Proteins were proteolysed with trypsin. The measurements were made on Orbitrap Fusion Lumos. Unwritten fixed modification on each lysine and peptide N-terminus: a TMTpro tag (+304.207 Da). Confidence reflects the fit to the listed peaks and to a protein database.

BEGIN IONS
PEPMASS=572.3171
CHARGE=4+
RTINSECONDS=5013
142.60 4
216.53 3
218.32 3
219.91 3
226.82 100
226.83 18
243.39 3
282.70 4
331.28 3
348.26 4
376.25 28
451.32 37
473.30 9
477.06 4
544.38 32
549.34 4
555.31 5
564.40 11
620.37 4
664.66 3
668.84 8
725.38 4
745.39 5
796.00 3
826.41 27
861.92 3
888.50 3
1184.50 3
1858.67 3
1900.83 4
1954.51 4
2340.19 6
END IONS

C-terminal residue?
Lysine (K).

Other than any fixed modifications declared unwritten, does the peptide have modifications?
No, none.

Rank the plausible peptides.
AMLANMRDELSDALK - 0.99

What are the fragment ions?
282.70 (y2²⁺), 348.26 (a1), 376.25 (b1), 451.32 (y1), 564.40 (y2), 620.37 (b3), 668.84 (b9²⁺), 725.38 (b10²⁺), 826.41 (b12²⁺), 861.92 (b13²⁺)

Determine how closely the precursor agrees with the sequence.
With a calculated m/z of 572.3165, the error comes to +1.1 ppm.

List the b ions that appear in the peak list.
b1, b3, b9, b10, b12 and b13.

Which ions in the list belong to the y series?
y1 and y2.

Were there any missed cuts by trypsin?
Number missed: 1, directly after R7.